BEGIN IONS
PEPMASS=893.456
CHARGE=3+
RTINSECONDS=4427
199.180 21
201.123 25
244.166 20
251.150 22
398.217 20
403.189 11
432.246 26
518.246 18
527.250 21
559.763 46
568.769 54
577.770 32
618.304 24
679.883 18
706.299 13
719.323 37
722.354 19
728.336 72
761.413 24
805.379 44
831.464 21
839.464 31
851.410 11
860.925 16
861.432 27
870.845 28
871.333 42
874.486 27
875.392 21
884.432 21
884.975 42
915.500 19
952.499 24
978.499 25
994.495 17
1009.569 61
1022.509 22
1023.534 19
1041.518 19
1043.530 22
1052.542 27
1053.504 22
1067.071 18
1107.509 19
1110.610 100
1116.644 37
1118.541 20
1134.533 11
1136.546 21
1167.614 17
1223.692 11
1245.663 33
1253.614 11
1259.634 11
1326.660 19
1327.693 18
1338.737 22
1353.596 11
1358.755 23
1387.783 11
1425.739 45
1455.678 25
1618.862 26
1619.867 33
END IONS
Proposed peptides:
  AAAHMSHVFTTVSDITGLEAEHLLK, 90%
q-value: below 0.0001
Observed mass: 2677.346 Da
Residues the ladder does not order: A1-H7, F9-T10, G17-L18, E19-K25
Peak identities: 1110.610 -> y10 | 728.336 -> b14 2+ | 1009.569 -> y9 | 568.769 -> b11-H2O 2+ | 1425.739 -> y13 | 805.379 -> b8 | 719.323 -> b14-H2O 2+ | 577.770 -> b11 2+ | 839.464 -> y7 | 201.123 -> TV internal | 1455.678 -> b14 | 618.304 -> b12-H2O 2+ | 1053.504 -> b10 | 1338.737 -> y12 | 251.150 -> HL internal | 527.250 -> b10 2+ | 1136.546 -> b11-H2O | 518.246 -> b10-H2O 2+ | 706.299 -> b7 | 403.189 -> b8 2+ | 1253.614 -> b12 | 1223.692 -> y11 | 1259.634 -> y23-H2O 2+

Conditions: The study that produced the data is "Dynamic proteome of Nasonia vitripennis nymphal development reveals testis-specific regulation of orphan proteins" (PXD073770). Organism(s): Nasonia vitripennis. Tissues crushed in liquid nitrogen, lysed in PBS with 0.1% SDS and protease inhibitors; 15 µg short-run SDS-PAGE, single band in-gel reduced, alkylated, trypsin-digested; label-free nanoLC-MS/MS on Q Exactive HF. Proteins were digested with trypsin. Spectra were acquired on Q Exactive HF.